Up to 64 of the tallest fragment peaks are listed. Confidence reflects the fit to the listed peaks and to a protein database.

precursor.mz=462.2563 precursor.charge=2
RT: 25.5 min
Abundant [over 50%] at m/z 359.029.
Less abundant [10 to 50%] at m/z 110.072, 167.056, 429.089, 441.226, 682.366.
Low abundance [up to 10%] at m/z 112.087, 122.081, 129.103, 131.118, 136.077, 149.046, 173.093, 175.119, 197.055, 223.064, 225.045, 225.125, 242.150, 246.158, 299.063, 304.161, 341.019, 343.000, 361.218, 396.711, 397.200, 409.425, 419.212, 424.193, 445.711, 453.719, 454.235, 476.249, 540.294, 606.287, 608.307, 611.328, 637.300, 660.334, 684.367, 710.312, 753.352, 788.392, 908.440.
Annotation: 175.119 (y1), 304.161 (y2), 441.226 (y3), 540.294 (y4), 611.328 (y5), 682.366 (y6), 242.150 (b2), 424.193 (y3-NH3), 396.711 (y7-H2O++), 397.200 (y7-NH3++), 225.125 (b2-NH3), 110.072 (imm H), 112.087 (imm R-NH3)
Ranked matches:
- LQAAVHER (99%)
Monoisotopic mass: 922.4985 Da
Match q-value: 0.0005
Observed mass: 922.498 Da

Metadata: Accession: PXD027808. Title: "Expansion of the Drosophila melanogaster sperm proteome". The sample derives from Drosophila melanogaster. Sample details: strain: w1118; material: sperm from seminal vesicles; time: 7 days old; medium: cornmeal medium. For digestion, trypsin was used. These spectra were measured on Q Exactive.